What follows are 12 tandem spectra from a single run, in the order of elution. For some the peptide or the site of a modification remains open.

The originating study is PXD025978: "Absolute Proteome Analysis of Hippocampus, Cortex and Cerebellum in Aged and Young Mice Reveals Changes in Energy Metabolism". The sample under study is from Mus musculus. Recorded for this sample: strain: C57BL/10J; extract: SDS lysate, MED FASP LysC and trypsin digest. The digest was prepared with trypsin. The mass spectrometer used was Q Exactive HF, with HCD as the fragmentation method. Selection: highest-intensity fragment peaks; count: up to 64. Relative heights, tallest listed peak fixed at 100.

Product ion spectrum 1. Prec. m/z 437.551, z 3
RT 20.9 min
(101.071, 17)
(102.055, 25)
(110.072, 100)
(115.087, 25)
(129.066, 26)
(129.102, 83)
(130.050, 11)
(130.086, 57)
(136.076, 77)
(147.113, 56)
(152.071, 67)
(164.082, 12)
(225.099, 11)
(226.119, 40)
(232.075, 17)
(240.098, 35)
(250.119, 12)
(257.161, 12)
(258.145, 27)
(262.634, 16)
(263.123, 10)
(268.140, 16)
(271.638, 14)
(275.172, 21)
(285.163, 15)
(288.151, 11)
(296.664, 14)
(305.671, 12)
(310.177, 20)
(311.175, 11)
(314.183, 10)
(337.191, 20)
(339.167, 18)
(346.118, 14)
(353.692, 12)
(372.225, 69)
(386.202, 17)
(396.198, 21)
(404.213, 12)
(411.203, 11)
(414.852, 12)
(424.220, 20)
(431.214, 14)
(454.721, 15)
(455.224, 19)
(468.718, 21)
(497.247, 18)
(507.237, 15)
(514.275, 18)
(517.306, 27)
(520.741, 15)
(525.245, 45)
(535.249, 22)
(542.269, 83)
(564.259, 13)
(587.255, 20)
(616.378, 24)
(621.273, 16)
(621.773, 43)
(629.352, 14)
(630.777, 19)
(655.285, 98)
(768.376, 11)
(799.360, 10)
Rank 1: QRQEICQNYK with an M+1 precursor
Probability: 0.99
Modified residues: none
Elemental formula: C54H88N18O18S
Monoisotopic mass: 1308.6245 Da
Intensity explained: 44%
Fragment matches:
147.113: y1
310.177: y2
424.220: y3
655.285: y5
768.376: y6
542.269: b4
271.638: b4++
129.102: y1-H2O
130.086: y1-NH3
535.249: y4-NH3
268.140: b2-NH3
396.198: b3-NH3
525.245: b4-NH3
262.634: b4-H2O++
263.123: b4-NH3++
101.071: a1
514.275: a4
431.214: precursor-H2O+++
346.118: internal-CQN
102.055: imm E
136.076: imm Y

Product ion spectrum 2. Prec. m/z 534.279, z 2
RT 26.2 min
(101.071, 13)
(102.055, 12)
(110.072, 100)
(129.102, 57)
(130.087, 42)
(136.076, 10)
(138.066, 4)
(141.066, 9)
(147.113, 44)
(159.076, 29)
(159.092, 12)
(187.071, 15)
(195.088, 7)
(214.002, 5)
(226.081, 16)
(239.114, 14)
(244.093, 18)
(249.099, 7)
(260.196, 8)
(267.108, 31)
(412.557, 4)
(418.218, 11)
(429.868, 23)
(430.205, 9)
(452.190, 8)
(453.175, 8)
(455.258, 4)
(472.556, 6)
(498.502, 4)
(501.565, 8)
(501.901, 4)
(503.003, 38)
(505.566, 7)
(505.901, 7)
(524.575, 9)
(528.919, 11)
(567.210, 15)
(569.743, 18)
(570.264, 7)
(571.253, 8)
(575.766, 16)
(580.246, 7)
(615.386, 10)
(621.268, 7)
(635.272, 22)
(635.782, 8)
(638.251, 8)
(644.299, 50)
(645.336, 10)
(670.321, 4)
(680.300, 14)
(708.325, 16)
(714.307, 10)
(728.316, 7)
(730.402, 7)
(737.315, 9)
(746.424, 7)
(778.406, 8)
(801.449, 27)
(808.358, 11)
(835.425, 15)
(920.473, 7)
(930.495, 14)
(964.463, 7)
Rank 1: HEAN[+0.9840]NLQLK
Probability: 0.85
Alternative assignments: HEANN[+0.9840]LQLK - 0.10
Modified residues: deamidation on N4
Elemental formula: C45H74N14O16
Monoisotopic mass: 1066.5407 Da
Intensity explained: 45%
Fragment matches under the best match:
147.113: y1
260.196: y2
615.386: y5
730.402: y6
801.449: y7
930.495: y8
267.108: b2
453.175: b4
567.210: b5
680.300: b6
808.358: b7
129.102: y1-H2O
130.087: y1-NH3
249.099: b2-H2O
239.114: a2
101.071: imm Q
102.055: imm E
110.072: imm H

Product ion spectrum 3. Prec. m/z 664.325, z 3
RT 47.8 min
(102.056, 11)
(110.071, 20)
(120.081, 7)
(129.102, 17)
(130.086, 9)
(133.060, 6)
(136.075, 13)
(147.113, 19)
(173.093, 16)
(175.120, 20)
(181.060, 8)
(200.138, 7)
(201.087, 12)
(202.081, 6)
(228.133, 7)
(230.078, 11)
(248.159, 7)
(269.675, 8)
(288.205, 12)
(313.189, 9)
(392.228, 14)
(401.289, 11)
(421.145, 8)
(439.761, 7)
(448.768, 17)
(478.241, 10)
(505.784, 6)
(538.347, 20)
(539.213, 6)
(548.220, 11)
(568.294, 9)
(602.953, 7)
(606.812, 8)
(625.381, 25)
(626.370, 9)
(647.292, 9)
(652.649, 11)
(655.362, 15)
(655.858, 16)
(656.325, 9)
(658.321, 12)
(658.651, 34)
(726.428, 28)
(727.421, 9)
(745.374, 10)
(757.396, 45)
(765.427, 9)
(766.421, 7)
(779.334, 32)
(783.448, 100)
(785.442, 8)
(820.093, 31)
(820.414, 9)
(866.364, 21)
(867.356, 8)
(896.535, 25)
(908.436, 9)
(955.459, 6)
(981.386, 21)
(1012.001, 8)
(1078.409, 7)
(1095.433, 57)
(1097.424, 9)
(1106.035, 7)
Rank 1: AGSRYEDSN[+0.9840]NLGTSHLLR
Probability: 0.60
Alternative assignments: AGSRYEDSNN[+0.9840]LGTSHLLR - 0.35
Fragment matches under the best match:
175.120: y1
288.205: y2
401.289: y3
538.347: y4
269.675: y4++
625.381: y5
313.189: y5++
726.428: y6
783.448: y7
392.228: y7++
896.535: y8
448.768: y8++
505.784: y9++
606.812: y11++
779.334: b7
866.364: b8
981.386: b9
1095.433: b10
548.220: b10++
765.427: y7-H2O
766.421: y7-NH3
439.761: y8-H2O++
1078.409: b10-NH3
539.213: b10-H2O++
658.321: precursor-H2O+++
658.651: precursor-NH3+++
200.138: internal-NL-CO
202.081: internal-N[+0.9840]N-CO
228.133: internal-NL
230.078: internal-N[+0.9840]N
102.056: imm E
110.071: imm H
136.075: imm Y

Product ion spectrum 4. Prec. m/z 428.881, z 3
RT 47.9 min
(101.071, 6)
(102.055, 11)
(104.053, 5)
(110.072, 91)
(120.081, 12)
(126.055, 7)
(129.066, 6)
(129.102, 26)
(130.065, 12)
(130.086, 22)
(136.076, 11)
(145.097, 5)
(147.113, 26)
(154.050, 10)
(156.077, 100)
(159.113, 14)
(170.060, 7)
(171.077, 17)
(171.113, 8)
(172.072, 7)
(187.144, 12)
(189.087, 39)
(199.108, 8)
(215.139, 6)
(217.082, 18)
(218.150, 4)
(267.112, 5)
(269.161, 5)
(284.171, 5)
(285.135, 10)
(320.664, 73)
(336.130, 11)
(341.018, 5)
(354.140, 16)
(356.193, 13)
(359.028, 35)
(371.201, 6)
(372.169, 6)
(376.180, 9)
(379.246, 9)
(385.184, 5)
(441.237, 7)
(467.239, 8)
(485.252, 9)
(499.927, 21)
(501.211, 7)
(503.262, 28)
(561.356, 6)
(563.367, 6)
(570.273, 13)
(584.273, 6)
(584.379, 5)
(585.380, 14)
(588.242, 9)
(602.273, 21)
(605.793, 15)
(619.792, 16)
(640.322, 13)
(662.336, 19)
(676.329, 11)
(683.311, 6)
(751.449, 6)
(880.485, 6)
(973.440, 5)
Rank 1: PTIEEICQSHK
Probability: 0.98
Modified residues: none
Elemental formula: C54H89N15O19S
Monoisotopic mass: 1283.6180 Da
Intensity explained: 27%
Fragment matches:
147.113: y1
284.171: y2
371.201: y3
602.273: y5
973.440: y8
199.108: b2
441.237: b4
570.273: b5
129.102: y1-H2O
130.086: y1-NH3
171.113: a2
101.071: imm Q
102.055: imm E
110.072: imm H

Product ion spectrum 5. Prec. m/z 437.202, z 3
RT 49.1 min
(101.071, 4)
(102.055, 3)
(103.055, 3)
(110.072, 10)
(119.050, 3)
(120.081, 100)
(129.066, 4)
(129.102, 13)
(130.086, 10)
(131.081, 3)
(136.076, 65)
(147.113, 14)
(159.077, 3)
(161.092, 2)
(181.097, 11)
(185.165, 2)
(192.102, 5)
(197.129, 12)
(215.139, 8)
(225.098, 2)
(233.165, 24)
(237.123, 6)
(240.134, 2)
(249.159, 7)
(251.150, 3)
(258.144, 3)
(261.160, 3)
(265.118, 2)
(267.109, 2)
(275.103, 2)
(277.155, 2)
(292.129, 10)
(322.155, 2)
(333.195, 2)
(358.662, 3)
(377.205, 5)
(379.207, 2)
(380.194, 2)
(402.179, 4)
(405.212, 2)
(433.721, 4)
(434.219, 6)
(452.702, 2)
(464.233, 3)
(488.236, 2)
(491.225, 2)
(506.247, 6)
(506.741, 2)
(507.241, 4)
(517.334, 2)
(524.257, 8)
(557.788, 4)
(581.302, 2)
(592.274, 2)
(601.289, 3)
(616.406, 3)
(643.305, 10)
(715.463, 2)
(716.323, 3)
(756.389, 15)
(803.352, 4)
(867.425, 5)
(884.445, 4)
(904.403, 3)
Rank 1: EIYTSN[+0.9840]HMWK
Probability: 0.95
Modified residues: deamidation on N6
Elemental formula: C59H84N14O18S
Monoisotopic mass: 1308.5809 Da
Intensity explained: 33%
Fragment matches:
147.113: y1
333.195: y2
464.233: y3
601.289: y4
716.323: y5
358.662: y5++
803.352: y6
402.179: y6++
904.403: y7
452.702: y7++
507.241: b4
129.102: y1-H2O
130.086: y1-NH3
102.055: a1
215.139: a2
110.072: imm H
136.076: imm Y

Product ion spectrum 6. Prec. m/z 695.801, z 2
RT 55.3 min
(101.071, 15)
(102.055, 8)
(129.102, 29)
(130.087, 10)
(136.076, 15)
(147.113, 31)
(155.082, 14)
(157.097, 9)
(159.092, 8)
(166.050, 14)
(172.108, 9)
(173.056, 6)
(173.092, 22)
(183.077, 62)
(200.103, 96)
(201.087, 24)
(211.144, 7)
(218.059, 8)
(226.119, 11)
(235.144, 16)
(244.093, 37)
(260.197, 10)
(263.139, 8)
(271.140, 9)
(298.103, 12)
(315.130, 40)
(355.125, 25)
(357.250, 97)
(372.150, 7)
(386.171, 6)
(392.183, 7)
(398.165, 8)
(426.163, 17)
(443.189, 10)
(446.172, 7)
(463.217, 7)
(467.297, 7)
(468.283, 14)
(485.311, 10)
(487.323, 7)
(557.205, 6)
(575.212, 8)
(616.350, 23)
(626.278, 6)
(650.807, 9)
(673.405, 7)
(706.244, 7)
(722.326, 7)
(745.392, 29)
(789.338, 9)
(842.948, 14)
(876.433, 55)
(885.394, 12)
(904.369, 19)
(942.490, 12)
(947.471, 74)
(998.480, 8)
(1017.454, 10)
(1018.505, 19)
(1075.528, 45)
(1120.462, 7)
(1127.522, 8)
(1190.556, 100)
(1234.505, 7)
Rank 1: GVNCIDYYSGGDK
Probability: 0.90
Modified residues: none
Elemental formula: C59H87N15O22S
Monoisotopic mass: 1389.5871 Da
Intensity explained: 14%
Fragment matches:
147.113: y1
463.217: y5
626.278: y6
789.338: y7
904.369: y8
1017.454: y9
1120.462: y10
1234.505: y11
157.097: b2
271.140: b3
130.087: y1-NH3
386.171: y7-H2O++
129.102: a2
136.076: imm Y

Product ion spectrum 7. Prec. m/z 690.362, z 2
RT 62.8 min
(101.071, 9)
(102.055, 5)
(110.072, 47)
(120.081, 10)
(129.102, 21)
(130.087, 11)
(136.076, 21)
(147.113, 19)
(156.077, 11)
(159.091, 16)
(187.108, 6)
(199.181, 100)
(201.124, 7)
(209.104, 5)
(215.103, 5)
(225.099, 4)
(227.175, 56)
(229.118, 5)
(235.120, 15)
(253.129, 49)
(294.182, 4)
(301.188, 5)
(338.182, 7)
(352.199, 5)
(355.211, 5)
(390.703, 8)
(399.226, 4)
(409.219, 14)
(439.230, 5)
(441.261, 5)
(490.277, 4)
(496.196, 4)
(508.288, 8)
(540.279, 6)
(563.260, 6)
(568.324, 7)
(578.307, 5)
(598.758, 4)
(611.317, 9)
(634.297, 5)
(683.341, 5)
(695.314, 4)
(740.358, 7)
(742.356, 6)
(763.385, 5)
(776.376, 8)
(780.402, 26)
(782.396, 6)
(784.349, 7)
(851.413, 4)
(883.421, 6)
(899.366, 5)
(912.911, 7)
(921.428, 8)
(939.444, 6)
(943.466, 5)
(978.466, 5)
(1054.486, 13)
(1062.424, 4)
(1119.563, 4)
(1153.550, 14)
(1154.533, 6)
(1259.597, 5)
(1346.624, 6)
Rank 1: IIVDAQEATSVPH
Probability: 0.99
Modified residues: none
Elemental formula: C60H98N16O21
Monoisotopic mass: 1378.7092 Da
Intensity explained: 51%
Fragment matches:
156.077: y1
253.129: y2
352.199: y3
439.230: y4
540.279: y5
611.317: y6
740.358: y7
1054.486: y10
1153.550: y11
227.175: b2
235.120: y2-H2O
199.181: a2
187.108: internal-SV
215.103: internal-VD
399.226: internal-IVDA
101.071: imm Q
102.055: imm E
110.072: imm H

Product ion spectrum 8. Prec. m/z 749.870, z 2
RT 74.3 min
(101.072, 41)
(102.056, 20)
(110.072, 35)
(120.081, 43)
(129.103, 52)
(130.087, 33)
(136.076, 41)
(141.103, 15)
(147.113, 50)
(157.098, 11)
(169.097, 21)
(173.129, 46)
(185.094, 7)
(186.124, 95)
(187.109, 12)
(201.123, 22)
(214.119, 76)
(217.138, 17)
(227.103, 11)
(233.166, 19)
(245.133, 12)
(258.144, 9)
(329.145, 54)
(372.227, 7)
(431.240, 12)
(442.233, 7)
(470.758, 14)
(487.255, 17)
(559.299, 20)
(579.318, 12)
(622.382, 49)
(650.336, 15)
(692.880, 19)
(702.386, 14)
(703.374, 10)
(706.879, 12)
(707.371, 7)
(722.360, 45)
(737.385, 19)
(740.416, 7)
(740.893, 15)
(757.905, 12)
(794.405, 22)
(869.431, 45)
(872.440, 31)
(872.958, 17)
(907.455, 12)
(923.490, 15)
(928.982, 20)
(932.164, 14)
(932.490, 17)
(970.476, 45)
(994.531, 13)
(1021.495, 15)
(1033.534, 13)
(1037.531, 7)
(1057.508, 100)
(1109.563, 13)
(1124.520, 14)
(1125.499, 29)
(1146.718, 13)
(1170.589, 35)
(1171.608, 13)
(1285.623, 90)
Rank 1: NVDLSTFYQNRAA
Probability: 0.99
Modified residues: none
Elemental formula: C65H99N19O22
Monoisotopic mass: 1497.7212 Da
Intensity explained: 50%
Fragment matches:
431.240: y4
559.299: y5
722.360: y6
869.431: y7
970.476: y8
1057.508: y9
1170.589: y10
1285.623: y11
214.119: b2
329.145: b3
442.233: b4
186.124: a2
173.129: internal-LS-CO
201.123: internal-LS
101.072: imm Q
120.081: imm F
136.076: imm Y

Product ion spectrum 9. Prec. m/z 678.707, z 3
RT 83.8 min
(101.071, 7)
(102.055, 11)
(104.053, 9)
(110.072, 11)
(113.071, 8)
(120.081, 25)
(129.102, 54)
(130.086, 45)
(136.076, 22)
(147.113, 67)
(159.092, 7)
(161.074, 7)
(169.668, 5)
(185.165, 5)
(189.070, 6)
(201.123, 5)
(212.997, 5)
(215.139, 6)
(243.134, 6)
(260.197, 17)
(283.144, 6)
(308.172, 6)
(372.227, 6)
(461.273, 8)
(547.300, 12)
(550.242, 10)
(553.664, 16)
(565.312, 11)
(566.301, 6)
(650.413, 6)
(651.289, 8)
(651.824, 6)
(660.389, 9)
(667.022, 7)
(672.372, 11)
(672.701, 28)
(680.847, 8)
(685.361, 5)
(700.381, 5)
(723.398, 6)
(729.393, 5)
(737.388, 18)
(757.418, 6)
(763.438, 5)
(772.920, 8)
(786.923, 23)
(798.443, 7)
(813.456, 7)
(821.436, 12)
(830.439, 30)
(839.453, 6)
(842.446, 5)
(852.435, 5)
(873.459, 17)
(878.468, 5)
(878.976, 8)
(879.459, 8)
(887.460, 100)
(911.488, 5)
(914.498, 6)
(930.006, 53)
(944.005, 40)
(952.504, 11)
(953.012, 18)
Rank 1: GMADRIISMRTQLVSNLK with an M+1 precursor
Probability: 0.90
Modified residues: none
Elemental formula: C85H153N27O26S2
Monoisotopic mass: 2032.0922 Da
Intensity explained: 54%
Fragment matches:
147.113: y1
260.197: y2
461.273: y4
189.070: b2
680.847: b12++
737.388: b13++
786.923: b14++
830.439: b15++
887.460: b16++
944.005: b17++
129.102: y1-H2O
130.086: y1-NH3
821.436: b15-H2O++
161.074: a2
672.372: precursor-H2O+++
672.701: precursor-NH3+++
201.123: internal-IS
101.071: imm Q
104.053: imm M

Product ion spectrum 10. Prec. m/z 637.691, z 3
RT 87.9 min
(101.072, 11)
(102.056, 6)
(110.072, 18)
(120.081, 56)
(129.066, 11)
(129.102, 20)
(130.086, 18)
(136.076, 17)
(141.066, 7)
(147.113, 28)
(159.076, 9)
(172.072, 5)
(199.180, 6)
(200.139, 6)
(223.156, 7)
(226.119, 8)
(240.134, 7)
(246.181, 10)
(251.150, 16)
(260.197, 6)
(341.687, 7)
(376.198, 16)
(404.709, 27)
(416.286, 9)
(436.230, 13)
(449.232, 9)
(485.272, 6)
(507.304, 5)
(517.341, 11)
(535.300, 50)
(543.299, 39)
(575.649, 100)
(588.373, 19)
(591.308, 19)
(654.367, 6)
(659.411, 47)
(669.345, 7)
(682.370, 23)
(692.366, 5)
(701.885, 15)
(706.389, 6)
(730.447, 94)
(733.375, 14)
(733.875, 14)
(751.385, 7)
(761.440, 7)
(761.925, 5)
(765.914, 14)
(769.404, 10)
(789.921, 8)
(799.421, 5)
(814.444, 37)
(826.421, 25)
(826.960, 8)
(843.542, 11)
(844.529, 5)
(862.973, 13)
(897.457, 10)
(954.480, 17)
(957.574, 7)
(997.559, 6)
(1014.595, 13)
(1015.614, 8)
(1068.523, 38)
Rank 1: HLGGAVFSGAGNIAAATGLVK
Probability: 0.99
Modified residues: none
Elemental formula: C85H139N25O25
Monoisotopic mass: 1910.0374 Da
Intensity explained: 63%
Fragment matches:
147.113: y1
246.181: y2
416.286: y4
588.373: y6
659.411: y7
730.447: y8
957.574: y10
1014.595: y11
251.150: b2
436.230: b5
535.300: b6
682.370: b7
341.687: b7++
769.404: b8
826.421: b9
897.457: b10
449.232: b10++
954.480: b11
1068.523: b12
591.308: b13++
129.102: y1-H2O
130.086: y1-NH3
997.559: y11-NH3
751.385: b8-H2O
376.198: b8-H2O++
404.709: b9-H2O++
223.156: a2
507.304: a6
101.072: internal-GA-CO
129.066: internal-GA
141.066: internal-TG-H2O
159.076: internal-TG
172.072: internal-GN
110.072: imm H
120.081: imm F

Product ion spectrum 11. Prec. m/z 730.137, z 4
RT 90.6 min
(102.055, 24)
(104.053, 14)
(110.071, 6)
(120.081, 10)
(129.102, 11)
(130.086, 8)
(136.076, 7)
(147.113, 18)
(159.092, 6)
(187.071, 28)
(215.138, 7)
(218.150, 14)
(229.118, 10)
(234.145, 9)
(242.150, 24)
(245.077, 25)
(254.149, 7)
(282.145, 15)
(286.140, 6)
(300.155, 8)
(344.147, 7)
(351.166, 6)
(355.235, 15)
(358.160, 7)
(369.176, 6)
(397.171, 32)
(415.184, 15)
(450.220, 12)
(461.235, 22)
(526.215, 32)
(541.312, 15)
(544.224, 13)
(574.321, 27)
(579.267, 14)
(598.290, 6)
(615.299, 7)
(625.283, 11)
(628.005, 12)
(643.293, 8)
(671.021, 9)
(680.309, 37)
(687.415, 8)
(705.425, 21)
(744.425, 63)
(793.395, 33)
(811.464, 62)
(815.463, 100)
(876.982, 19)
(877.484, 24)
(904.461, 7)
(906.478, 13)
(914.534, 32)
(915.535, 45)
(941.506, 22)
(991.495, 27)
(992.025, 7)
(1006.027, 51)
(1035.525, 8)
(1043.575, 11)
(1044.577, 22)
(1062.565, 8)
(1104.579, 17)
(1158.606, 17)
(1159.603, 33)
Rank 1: RTIFLLHRITSAPDMEEILTESESK with an M+1 precursor
Probability: 0.90
Modified residues: none
Elemental formula: C127H210N34O42S
Monoisotopic mass: 2915.5063 Da
Intensity explained: 38%
Fragment matches:
147.113: y1
234.145: y2
450.220: y4
579.267: y5
680.309: y6
793.395: y7
906.478: y8
1035.525: y9
705.425: b12++
811.464: b14++
541.312: b14+++
876.982: b15++
941.506: b16++
628.005: b16+++
1006.027: b17++
671.021: b17+++
1062.565: b18++
129.102: y1-H2O
130.086: y1-NH3
102.055: imm E
104.053: imm M
110.071: imm H
120.081: imm F
877.484: b15++ isotope

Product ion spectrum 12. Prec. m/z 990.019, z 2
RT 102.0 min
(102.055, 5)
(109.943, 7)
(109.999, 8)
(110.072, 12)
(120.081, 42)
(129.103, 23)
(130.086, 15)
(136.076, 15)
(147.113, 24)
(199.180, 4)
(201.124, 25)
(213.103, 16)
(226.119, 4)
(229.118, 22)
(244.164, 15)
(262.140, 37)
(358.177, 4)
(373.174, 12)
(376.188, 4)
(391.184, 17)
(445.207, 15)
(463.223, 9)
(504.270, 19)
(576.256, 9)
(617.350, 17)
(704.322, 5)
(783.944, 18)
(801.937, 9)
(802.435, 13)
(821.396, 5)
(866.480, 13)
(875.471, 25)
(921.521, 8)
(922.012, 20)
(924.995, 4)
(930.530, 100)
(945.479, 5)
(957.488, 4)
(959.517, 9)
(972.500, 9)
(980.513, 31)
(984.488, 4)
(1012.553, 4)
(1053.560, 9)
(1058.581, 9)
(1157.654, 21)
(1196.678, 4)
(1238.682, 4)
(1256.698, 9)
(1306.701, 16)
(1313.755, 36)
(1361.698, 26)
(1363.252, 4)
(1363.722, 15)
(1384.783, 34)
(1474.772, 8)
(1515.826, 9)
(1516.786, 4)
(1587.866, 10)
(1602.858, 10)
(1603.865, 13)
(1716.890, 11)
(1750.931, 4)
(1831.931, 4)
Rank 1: EVFSMAGVVVRADILEDK with an M+1 precursor
Probability: 0.99
Modified residues: none
Elemental formula: C87H144N22O28S
Monoisotopic mass: 1977.0241 Da
Intensity explained: 64%
Fragment matches:
147.113: y1
262.140: y2
391.184: y3
504.270: y4
617.350: y5
959.517: y8
1058.581: y9
1157.654: y10
1256.698: y11
1313.755: y12
1384.783: y13
1515.826: y14
1602.858: y15
801.937: y15++
875.471: y16++
924.995: y17++
229.118: b2
376.188: b3
463.223: b4
821.396: b8
1361.698: b13
1474.772: b14
1587.866: b15
1716.890: b16
1831.931: b17
129.103: y1-H2O
130.086: y1-NH3
373.174: y3-H2O
358.177: b3-H2O
445.207: b4-H2O
576.256: b5-H2O
102.055: a1
201.124: a2
980.513: precursor-H2O++
120.081: imm F
802.435: y15++ isotope
1603.865: y15 isotope